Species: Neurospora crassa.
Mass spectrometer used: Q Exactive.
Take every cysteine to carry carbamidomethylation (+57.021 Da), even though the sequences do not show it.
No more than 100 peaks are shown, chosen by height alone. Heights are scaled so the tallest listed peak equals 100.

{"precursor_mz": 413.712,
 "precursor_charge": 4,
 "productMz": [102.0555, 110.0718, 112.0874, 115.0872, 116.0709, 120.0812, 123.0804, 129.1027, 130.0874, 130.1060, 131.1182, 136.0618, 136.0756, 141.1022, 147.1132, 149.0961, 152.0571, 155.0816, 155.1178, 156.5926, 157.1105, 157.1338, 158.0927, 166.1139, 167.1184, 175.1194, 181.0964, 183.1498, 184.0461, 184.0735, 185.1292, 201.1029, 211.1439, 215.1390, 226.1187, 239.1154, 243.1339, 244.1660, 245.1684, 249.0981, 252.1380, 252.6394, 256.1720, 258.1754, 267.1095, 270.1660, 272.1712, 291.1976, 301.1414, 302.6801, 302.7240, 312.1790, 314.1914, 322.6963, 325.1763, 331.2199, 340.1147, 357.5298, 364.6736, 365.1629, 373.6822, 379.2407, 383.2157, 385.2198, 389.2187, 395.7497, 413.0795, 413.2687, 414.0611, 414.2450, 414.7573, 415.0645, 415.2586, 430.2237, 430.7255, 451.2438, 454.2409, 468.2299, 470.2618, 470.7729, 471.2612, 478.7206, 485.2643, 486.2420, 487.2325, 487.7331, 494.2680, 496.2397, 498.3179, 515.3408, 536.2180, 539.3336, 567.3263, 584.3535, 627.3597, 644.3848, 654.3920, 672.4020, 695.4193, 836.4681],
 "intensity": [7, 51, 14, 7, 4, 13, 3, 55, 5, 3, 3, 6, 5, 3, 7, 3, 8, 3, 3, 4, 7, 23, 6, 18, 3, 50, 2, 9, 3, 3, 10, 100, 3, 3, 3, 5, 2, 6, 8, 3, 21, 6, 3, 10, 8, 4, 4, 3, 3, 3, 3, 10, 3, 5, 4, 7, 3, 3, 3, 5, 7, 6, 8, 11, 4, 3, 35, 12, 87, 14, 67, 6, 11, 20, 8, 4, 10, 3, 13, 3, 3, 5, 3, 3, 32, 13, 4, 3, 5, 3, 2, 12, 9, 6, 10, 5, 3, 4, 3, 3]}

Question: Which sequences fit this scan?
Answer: RLDS(+79.97)LKLQDGDRR (99%)

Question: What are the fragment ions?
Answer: 175.1194 y1; 331.2199 y2; 166.1139 y2^2; 252.1380 y4^2; 373.6822 y6^2; 430.2237 y7^2; 494.2680 y8^2; 385.2198 b3; 157.1105 y1-H2O; 158.0927 y1-NH3; 314.1914 y2-NH3; 485.2643 y4-H2O; 486.2420 y4-NH3; 243.1339 y4-H2O^2; 301.1414 y5-NH3^2; 364.6736 y6-H2O^2; 454.2409 b4-H3PO4; 567.3263 b5-H3PO4; 695.4193 b6-H3PO4; 389.2187 precursor-H3PO4^4; 112.0874 imm. R-NH3; 252.6394 y4^2+i; 430.7255 y7^2+i

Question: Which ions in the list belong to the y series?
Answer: y1, y2, y4, y6, y7 and y8.

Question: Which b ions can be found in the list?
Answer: b3.